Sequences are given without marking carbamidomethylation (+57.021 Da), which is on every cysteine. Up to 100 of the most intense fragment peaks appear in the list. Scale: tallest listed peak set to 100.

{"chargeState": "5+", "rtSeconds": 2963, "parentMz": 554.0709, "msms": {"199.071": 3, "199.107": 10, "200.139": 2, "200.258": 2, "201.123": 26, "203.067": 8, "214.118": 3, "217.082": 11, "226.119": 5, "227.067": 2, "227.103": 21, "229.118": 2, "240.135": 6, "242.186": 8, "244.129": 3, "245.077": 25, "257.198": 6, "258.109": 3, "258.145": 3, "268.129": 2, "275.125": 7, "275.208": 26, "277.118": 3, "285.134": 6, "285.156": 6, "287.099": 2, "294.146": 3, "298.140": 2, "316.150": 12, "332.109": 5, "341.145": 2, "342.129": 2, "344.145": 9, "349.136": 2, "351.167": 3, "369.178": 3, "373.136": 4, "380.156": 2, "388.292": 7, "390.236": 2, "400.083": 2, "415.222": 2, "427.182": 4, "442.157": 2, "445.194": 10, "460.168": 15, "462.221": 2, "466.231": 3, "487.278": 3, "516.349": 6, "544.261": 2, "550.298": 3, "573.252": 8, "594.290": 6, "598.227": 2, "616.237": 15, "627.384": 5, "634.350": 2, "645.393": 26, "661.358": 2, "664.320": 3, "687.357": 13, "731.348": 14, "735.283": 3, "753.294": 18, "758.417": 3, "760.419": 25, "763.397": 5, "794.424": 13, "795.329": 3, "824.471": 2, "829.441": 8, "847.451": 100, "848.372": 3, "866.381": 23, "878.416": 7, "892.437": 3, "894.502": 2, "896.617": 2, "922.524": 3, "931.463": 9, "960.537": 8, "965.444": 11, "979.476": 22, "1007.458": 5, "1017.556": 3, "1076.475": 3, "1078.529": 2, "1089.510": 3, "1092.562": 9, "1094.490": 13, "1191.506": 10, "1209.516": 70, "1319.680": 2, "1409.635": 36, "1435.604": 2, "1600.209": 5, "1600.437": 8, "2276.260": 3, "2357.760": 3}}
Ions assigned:
199.071,ES-H2O internal
199.107,PE-CO internal
201.123,b2
203.067,SD internal
217.082,ES internal
227.067,DE-H2O internal
227.103,PE internal
229.118,EV internal
240.135,GLS-H2O internal
242.186,IK internal
245.077,DE internal
257.198,y2-H2O
258.109,EQ internal
258.145,GLS internal
275.125,HH internal
275.208,y2
277.118,FE internal
285.134,HF internal
285.156,NGL internal
298.140,b3-H2O
316.150,b3
332.109,ESD internal
341.145,PEN internal
342.129,DPE internal
344.145,VDE internal
373.136,DEQ internal
388.292,y3
415.222,y7-H2O++
427.182,b4-H2O
445.194,b4
460.168,SDEQ internal
466.231,b8++
487.278,VLHH internal
516.349,y4
544.261,b5
627.384,y5-H2O
645.393,y5
760.419,y6
829.441,y7-H2O
847.451,y7
866.381,b15-H2O++
931.463,b8
960.537,y8
1017.556,y9
1078.529,b9
1409.635,b12
Assignment: TVDEVLHHFESDPENGLSDEQIKK
Posterior probability: 0.99
Modified residues: none
Formula: C119H184N32O44
Calculated mass: 2765.3144 Da
Precursor error: +1.3 ppm
Bonds covered: 15 of 23
Residues whose order the peaks leave open: T1-V2, L6-H8, E10-D12, P13-N15

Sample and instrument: The sample derives from Schistosoma mansoni. Sample details: material: esophageal fragment; time: adult, 45 days after mouse infection. Peptides were generated by digestion with trypsin.